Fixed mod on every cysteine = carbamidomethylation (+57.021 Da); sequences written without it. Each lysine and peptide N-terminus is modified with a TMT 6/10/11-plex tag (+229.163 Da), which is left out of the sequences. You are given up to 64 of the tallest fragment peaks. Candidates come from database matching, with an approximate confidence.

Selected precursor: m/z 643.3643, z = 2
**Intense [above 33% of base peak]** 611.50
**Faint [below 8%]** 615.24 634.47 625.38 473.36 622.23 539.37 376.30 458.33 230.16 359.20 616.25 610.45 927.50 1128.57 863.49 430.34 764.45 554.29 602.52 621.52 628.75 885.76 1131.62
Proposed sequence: EVM(ox)AAYK
Chance of being right: 90%
Lower-ranked matches: none
PTMs: oxidation on M3; Formula: C52[13C]8H98N10[15N]2O16S; Explained intensity: 7%; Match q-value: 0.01; From protein: Myosin, heavy chain 15 (Myh15, E9Q264); Organism: Mus musculus; Measured neutral mass: 1284.714 Da
Fragment matches:
634.47	precursor-H2O(2+)
539.37	y2
376.30	y1
458.33	b2
430.34	a2

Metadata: organism=Mus musculus. Protease: trypsin. Instrument: Orbitrap Fusion Lumos (fragmentation by CID). Fragment m/z values are accurate only to about 0.5.